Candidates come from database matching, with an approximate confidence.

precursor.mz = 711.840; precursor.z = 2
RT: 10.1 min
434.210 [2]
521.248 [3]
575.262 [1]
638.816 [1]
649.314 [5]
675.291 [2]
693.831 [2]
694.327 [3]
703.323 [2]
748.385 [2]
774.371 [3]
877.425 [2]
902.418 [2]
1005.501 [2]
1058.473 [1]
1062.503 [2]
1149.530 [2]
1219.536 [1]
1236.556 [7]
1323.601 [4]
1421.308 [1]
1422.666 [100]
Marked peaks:
y5	521.248
y6	649.314
y7	748.385
y8	877.425
y9	1005.501
y10	1062.503
y11	1149.530
y11++	575.262
y12	1236.556
y13	1323.601
b7	675.291
b8	774.371
b9	902.418
y12-NH3	1219.536
b11-H2O	1058.473
prec-NH3++	703.323
prec	1422.666
Proposed peptide: VSSSGQEVQSSAKE
Confidence in the match: 99%
Molecular formula: C56H95N17O26; Monoisotopic mass: 1421.6634 Da; Matched intensity: 94%; Cleavages seen: 9 of 13; Source protein: Keratin, type I cytoskeletal 9 (KRT9, P35527); Taxon: Homo sapiens; Measured neutral mass: 1421.665 Da; Residues whose order the peaks leave open: S10-E14

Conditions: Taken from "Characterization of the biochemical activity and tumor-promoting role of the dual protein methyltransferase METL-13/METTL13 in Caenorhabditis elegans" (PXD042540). The sample is from Caenorhabditis elegans. The study tests whether the C. elegans METTL13 ortholog METL-13 methylates elongation factor EEF-1A at the N-terminal G2 and at K55, as the human enzyme does. EEF-1A was enriched from wild-type and metl-13(tm6870) mutant worm extracts, and its methylation was measured by LC-MS/MS. Proteins were digested with Glu-C.